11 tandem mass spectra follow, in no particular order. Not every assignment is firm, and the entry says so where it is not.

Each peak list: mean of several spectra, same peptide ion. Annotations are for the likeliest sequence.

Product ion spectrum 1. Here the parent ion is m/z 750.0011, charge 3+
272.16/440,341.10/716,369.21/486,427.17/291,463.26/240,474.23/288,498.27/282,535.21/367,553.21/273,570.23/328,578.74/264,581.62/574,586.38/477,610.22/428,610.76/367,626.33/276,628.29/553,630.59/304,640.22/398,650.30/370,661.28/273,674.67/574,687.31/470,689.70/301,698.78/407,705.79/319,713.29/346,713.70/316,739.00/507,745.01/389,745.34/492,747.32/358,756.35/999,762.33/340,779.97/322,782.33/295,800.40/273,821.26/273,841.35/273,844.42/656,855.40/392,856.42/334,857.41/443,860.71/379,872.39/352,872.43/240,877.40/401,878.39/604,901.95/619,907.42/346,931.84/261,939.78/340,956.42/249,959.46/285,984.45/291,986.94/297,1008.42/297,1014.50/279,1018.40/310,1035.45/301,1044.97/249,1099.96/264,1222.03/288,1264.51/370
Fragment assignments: 272.16 is y2, 369.21 is y3, 498.27 is y4, 756.35 is y6, 855.40 is y7, 984.45 is y8, 553.21 is b6, 650.30 is b7, 877.40 is b9, 1264.51 is b12, 341.10 is b4-H2O, 535.21 is b6-H2O
Proposed peptide: DGEGPPPQVEEEEVEEEPPR [probable]
Mods: none
Elemental formula: C94H142N24O40
Theoretical neutral mass: 2246.9815 Da

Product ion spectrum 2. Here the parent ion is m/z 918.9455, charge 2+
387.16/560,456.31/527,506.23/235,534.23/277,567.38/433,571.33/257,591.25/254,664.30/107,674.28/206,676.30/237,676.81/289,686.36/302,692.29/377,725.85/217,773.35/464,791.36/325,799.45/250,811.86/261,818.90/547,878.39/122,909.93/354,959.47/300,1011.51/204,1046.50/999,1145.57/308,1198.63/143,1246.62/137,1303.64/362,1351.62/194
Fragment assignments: 456.31 is y4, 571.33 is y5, 686.36 is y6, 799.45 is y7, 959.47 is y8, 1046.50 is y9, 1145.57 is y10, 1246.62 is y11, 1303.64 is y12, 725.85 is y13^2, 818.90 is y14^2, 387.16 is b3, 534.23 is b4, 591.25 is b5, 692.29 is b6, 791.36 is b7, 878.39 is b8, 674.28 is b6-H2O, 773.35 is b7-H2O, 506.23 is a4, 664.30 is a6, 909.93 is precursor-H2O^2
Proposed peptide: AEWFGTVSC[Carbamidomethyl]LDDPVIK [confident]
Mods: carbamidomethylation on C9
Elemental formula: C83H125N19O26S
Theoretical neutral mass: 1835.8764 Da

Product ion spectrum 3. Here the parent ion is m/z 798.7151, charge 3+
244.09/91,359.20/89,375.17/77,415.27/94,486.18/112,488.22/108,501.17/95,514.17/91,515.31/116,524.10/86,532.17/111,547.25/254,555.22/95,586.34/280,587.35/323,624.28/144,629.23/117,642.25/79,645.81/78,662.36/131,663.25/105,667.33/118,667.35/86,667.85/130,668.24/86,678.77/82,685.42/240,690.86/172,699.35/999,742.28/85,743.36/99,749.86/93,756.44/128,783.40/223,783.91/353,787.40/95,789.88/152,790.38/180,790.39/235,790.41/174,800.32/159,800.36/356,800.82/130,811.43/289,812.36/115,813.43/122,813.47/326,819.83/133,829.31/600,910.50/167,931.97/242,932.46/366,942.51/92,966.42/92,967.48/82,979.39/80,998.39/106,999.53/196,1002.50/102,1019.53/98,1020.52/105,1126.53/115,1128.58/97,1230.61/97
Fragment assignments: 515.31 is y4, 586.34 is y5, 685.42 is y6, 756.44 is y7, 813.47 is y8, 942.51 is y9, 999.53 is y10, 1128.58 is y11, 699.35 is y14^2, 783.40 is y16^2, 931.97 is y19^2, 532.17 is b5, 629.23 is b6, 829.31 is b8, 690.86 is y14-NH3^2, 514.17 is b5-H2O, 979.39 is b10-H2O, 244.09 is internal-GEG, 783.91 is y16^2+i, 932.46 is y19^2+i
Proposed peptide: ADEESPAEPAPTAEGEGAVATKPK[Acetyl] [possible] / ADEESPAEPAPTAEGEGAVATK[Acetyl]PK [possible]

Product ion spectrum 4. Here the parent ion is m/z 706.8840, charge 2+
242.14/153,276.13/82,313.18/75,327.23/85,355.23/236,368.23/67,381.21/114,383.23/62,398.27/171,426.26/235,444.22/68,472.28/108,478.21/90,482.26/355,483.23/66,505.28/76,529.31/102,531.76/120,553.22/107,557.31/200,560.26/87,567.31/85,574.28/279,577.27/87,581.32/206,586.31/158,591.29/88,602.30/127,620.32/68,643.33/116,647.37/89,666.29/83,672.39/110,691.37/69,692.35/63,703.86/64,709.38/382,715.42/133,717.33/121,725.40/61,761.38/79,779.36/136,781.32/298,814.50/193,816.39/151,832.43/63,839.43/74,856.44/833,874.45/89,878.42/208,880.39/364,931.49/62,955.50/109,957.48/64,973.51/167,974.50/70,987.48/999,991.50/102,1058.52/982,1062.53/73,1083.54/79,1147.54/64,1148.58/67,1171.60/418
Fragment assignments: 381.21 is y3, 482.26 is y4, 581.32 is y5, 709.38 is y6, 856.44 is y7, 987.48 is y8, 1058.52 is y9, 1171.60 is y10, 586.31 is y10^2, 242.14 is b3, 355.23 is b4, 426.26 is b5, 557.31 is b6, 832.43 is b8, 931.49 is b9, 691.37 is y6-H2O, 692.35 is y6-NH3, 327.23 is a4, 398.27 is a5, 529.31 is a6, 276.13 is internal-FQ, 478.21 is internal-AMFQ
Proposed peptide: AGILAMFQVTSFK [confident]
Mods: none
Elemental formula: C66H105N15O17S
Theoretical neutral mass: 1411.7534 Da

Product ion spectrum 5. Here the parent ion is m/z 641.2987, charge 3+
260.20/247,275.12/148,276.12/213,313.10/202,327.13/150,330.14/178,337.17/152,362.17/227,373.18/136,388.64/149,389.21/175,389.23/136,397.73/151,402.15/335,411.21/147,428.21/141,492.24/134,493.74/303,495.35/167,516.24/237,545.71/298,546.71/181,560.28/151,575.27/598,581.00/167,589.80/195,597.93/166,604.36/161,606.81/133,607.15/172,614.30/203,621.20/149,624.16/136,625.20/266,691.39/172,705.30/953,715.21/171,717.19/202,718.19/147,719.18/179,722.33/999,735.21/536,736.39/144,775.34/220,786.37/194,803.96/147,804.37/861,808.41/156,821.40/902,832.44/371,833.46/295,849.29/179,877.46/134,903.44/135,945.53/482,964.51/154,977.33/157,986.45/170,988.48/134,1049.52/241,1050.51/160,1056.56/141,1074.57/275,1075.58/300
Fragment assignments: 389.23 is y3, 832.44 is y7, 945.53 is y8, 1074.57 is y9, 607.15 is b5, 735.21 is b6, 977.33 is b8, 1056.56 is y9-H2O, 717.19 is b6-H2O, 718.19 is b6-NH3, 1075.58 is y9+i
Proposed peptide: C[Carbamidomethyl]DC[Carbamidomethyl]GNQLELAMQLIEK [probable]
Mods: carbamidomethylation on C1 and carbamidomethylation on C3
Elemental formula: C78H132N22O28S3
Theoretical neutral mass: 1920.8744 Da

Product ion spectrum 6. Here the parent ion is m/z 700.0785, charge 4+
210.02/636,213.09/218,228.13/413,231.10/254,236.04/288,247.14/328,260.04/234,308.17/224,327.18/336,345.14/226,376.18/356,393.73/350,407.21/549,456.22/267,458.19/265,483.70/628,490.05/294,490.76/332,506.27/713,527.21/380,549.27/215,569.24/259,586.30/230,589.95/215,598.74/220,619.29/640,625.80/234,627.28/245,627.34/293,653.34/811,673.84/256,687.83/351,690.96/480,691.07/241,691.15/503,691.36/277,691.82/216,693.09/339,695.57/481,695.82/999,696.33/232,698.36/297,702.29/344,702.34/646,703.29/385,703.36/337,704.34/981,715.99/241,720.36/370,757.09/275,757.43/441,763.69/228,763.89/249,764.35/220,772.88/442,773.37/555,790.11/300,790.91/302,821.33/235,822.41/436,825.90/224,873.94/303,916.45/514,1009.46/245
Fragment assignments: 407.21 is y3, 506.27 is y4, 653.34 is y5, 327.18 is y5^2, 456.22 is y7^2, 619.29 is y11^2, 687.83 is y12^2, 772.88 is y14^2, 822.41 is y15^2, 916.45 is y17^2, 483.70 is b9^2, 527.21 is b10^2, 627.28 is b12^2, 764.35 is y6-H2O, 763.89 is y14-H2O^2, 569.24 is b11-NH3^2, 695.57 is precursor-H2O^4, 695.82 is precursor-NH3^4, 308.17 is internal-GIH, 376.18 is internal-EFV, 773.37 is y14^2+i
Proposed peptide: C[Carbamidomethyl]GATKADFDSTVGIHPSAAEEFVTMR [probable]
Mods: carbamidomethylation on C1
Elemental formula: C119H185N33O41S2
Theoretical neutral mass: 2796.2847 Da

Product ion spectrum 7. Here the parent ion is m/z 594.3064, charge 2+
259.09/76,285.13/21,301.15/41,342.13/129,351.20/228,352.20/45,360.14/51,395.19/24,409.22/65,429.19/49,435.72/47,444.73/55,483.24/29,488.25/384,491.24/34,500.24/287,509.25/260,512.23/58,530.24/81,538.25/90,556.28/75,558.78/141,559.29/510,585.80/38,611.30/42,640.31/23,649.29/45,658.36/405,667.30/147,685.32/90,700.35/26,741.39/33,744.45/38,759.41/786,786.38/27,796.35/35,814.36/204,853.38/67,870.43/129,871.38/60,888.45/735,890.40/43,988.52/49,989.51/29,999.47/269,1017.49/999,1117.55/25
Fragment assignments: 351.20 is y3, 488.25 is y4, 559.29 is y5, 658.36 is y6, 759.41 is y7, 888.45 is y8, 444.73 is y8^2, 1017.49 is y9, 509.25 is y9^2, 558.78 is y10^2, 429.19 is b4, 530.24 is b5, 741.39 is y7-H2O, 870.43 is y8-H2O, 435.72 is y8-H2O^2, 999.47 is y9-H2O, 500.24 is y9-H2O^2, 512.23 is b5-H2O, 611.30 is b6-H2O, 259.09 is internal-EE, 285.13 is internal-HF, 342.13 is internal-EET-H2O, 360.14 is internal-EET, 409.22 is internal-TVAH, 352.20 is y3+i
Proposed peptide: AVEETVAHFGK [confident]
Mods: none
Elemental formula: C53H82N14O17
Theoretical neutral mass: 1186.5982 Da

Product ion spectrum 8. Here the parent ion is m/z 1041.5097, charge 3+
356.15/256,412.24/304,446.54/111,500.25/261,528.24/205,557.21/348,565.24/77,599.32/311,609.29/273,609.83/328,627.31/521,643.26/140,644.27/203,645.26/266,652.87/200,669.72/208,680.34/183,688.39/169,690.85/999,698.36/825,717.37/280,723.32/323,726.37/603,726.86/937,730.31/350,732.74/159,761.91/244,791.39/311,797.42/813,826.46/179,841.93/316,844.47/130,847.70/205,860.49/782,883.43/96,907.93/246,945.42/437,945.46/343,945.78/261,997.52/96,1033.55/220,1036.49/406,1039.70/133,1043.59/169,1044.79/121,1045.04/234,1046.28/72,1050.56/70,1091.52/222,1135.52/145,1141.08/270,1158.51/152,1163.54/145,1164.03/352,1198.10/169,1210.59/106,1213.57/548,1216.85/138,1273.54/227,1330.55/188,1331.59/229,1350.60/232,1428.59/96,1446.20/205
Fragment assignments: 643.26 is y6, 730.31 is y7, 1158.51 is y11, 1273.54 is y12, 1330.55 is y13, 1163.54 is y23^2, 528.24 is b5, 627.31 is b6, 698.36 is b7, 797.42 is b8, 1050.56 is b11, 1210.59 is b12, 690.85 is b14^2, 726.37 is b15^2, 1446.20 is b29^2, 609.29 is b6-H2O, 680.34 is b7-H2O, 717.37 is b15-H2O^2, 500.25 is a5, 599.32 is a6, 726.86 is b15^2+i, 1164.03 is y23^2+i
Proposed peptide: AAFHTVAVGPVC[Carbamidomethyl]VAAVELGDDVTLSC[Carbamidomethyl]GGHGR [probable]
Mods: carbamidomethylation on C12 and carbamidomethylation on C26
Elemental formula: C133H212N40O43S2
Theoretical neutral mass: 3121.5073 Da

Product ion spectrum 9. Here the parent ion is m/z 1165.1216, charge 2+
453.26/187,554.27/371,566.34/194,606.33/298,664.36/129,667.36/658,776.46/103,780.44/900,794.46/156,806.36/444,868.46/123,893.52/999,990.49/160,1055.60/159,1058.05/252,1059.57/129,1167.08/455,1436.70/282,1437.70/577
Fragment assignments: 806.36 is y7, 1436.70 is y13, 1058.05 is y19^2, 554.27 is b5, 667.36 is b6, 780.44 is b7, 893.52 is b8, 453.26 is internal-PELI
Proposed peptide: DVPELIILPVYSALPSEMQSK [probable]
Mods: none
Elemental formula: C106H173N23O33S
Theoretical neutral mass: 2328.2287 Da

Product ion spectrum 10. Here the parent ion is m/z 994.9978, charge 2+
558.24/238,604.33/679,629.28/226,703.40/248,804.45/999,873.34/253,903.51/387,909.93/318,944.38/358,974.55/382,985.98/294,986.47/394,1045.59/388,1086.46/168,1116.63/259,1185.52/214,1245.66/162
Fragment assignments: 604.33 is y6, 703.40 is y7, 804.45 is y8, 903.51 is y9, 974.55 is y10, 1045.59 is y11, 1116.63 is y12, 1245.66 is y13, 909.93 is y19^2, 558.24 is b6, 629.28 is b7, 873.34 is b9, 944.38 is b10, 1086.46 is b12, 1185.52 is b13, 985.98 is precursor-H2O^2, 986.47 is precursor-NH3^2
Proposed peptide: AVENGSADEAAAVTVTVTGAR [confident]
Mods: none
Elemental formula: C81H137N25O33
Theoretical neutral mass: 1987.9811 Da

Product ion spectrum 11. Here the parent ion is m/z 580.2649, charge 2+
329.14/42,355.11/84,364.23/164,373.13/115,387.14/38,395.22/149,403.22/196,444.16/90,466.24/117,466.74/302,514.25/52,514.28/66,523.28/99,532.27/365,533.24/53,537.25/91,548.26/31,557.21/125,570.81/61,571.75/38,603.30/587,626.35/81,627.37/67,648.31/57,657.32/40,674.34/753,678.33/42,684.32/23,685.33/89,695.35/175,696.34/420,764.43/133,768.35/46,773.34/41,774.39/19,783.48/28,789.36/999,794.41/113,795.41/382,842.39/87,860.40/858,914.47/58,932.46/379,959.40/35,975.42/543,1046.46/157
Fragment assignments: 403.22 is y3, 532.27 is y4, 603.30 is y5, 674.34 is y6, 789.36 is y7, 860.40 is y8, 975.42 is y9, 1046.46 is y10, 557.21 is b6, 514.25 is y4-H2O, 657.32 is y6-NH3, 842.39 is y8-H2O, 571.75 is precursor-NH3^2, 329.14 is internal-ADAA, 373.13 is internal-ADAD, 387.14 is internal-DAAE
Proposed peptide: [Acetyl]-AADADAAEVER [confident]
Mods: acetylation on the N-terminus
Elemental formula: C46H74N14O21
Theoretical neutral mass: 1158.5153 Da

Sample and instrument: Sample from Zea mays. The fragmentation method was CID.